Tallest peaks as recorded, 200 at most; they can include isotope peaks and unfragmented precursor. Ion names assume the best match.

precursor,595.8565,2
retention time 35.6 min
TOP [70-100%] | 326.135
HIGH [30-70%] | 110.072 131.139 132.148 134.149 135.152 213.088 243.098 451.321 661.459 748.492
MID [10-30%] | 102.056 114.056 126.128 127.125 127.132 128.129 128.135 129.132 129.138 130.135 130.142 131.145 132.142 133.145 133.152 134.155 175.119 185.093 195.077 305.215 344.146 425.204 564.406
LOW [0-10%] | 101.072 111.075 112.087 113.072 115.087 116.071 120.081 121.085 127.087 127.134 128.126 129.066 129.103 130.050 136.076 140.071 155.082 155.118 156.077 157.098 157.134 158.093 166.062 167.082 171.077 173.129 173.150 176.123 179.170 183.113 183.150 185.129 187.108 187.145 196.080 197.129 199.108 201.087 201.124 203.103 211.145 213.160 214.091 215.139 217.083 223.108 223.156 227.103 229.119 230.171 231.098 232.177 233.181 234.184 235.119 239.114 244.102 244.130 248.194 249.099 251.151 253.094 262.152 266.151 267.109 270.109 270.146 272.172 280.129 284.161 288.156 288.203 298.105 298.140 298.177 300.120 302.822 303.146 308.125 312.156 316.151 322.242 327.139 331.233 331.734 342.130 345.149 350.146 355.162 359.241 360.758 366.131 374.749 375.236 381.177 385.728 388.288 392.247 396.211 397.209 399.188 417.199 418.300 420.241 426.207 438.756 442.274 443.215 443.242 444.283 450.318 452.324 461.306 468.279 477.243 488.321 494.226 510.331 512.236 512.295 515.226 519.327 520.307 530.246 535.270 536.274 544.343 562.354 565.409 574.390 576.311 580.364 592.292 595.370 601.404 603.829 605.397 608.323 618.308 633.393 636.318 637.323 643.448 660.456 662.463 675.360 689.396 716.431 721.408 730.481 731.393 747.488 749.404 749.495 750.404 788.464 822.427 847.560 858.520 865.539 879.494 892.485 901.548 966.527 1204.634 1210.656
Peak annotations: y1 +K(tmtpro) 451.321 | y2 +L 564.406 | y3 +P 661.459 | y4 +S 748.492 | y4++ 374.749 | y5 +V 847.560 | b1 +(ac)-A 114.056 | b2 +E 243.098 | b3 +T 344.146 | b4 +V 443.215 | b5 +S 530.246 | y3-H2O 643.448 | y4-H2O 730.481 | b3-H2O 326.135 | b4-H2O 425.204 | b5-H2O 512.236 | a3 316.151 | internal SP-CO 157.098 | internal SP-H2O 167.082 | internal TV-CO 173.129 | internal TV-H2O 183.113 | internal PL-CO 183.150 | internal SP 185.093 | internal VS 187.108 | internal TV 201.124 | internal ET-CO 203.103 | internal PL 211.145 | internal ET-H2O 213.088 | internal ET 231.098 | internal VSP-H2O 266.151 | internal TVS-H2O 270.146 | internal VSP 284.161 | internal TVS 288.156 | internal SPL 298.177 | internal ETVS 417.199 | immonium E 102.056 | whole tag 305.215 | reporter 126.128 | reporter 127.125 | reporter 127.132 | reporter 127.134 | reporter 128.126 | reporter 128.129 | reporter 128.135 | reporter 129.132 | reporter 129.138 | reporter 130.135 | reporter 130.142 | reporter 131.139 | reporter 131.145 | reporter 132.142 | reporter 132.148 | reporter 133.145 | reporter 133.152 | reporter 134.149 | reporter 134.155 | reporter 135.152 | internal ET-H2O M+1 214.091 | b2 M+1 244.102 | b3-H2O M+1 327.139 | b3 M+1 345.149 | b4-H2O M+1 426.207 | y1 M+1 452.324 | y2 M+1 565.409 | y3 M+1 662.463 | y4 M+1 749.495
What it could be:
1) (ac)-AETVSPLK(tmtpro)	high
Modified residues: acetylation on the N-terminus and a TMTpro tag on K8 | Share of listed intensity explained: 76% | Backbone bonds with an ion: 7 of 7 | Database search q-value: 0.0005 | Source protein: Mitofusin-1 (Mfn1, Q811U4) | Observed mass: 1189.698 Da | Residues the ladder does not order: none

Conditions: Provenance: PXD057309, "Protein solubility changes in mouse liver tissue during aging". Organism of origin: Mus musculus. Recorded for this sample: run type: fraction series; material: liver; fraction: 22. Protease for the digest: trypsin. How were the spectra acquired? On Orbitrap Exploris 480, using HCD.